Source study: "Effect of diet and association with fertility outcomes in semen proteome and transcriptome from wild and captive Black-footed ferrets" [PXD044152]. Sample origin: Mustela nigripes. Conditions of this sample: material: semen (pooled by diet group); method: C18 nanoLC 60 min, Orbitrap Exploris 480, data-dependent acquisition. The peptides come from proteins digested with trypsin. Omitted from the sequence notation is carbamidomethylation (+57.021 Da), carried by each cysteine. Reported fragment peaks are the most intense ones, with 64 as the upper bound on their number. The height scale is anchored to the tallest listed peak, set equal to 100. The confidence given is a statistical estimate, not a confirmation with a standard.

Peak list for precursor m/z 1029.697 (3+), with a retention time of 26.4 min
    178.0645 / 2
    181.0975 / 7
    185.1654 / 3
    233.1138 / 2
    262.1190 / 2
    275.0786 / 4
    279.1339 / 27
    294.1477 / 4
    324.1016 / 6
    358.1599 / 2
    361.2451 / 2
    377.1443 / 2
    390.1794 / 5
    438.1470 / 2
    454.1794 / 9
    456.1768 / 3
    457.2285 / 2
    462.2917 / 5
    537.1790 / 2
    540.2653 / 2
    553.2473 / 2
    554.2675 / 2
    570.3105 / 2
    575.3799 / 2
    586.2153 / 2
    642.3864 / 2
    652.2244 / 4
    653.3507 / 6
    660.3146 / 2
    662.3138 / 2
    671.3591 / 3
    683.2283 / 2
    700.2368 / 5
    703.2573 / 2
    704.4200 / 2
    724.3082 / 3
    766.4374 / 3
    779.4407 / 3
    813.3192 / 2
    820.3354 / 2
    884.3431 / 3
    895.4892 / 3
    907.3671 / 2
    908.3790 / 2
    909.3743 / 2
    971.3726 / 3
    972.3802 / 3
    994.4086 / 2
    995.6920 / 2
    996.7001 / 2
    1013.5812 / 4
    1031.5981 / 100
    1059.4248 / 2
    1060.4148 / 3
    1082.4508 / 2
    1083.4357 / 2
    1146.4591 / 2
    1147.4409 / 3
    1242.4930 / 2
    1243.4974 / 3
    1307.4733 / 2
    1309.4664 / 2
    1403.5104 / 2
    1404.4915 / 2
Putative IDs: {"YCNFDIECNAGDYCCSSSCGNVCM(ox)K": 0.90}
Matched intensity: 17%; Bond coverage: 10 of 24; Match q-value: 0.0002; Stretches of unproven order: Y1-C2, F4-D5, E7-S17, G20-N21, M24-K25
Marked peaks: 294.1477 -> y2 | 324.1016 -> b2 | 390.1794 -> y3-CH4SO | 438.1470 -> b3 | 454.1794 -> y3 | 553.2473 -> y4 | 660.3146 -> y6-CH4SO | 700.2368 -> b5 | 724.3082 -> y6 | 813.3192 -> b6 | 884.3431 -> y7 | 971.3726 -> y8 | 972.3802 -> y8 M+1 | 994.4086 -> y9-CH4SO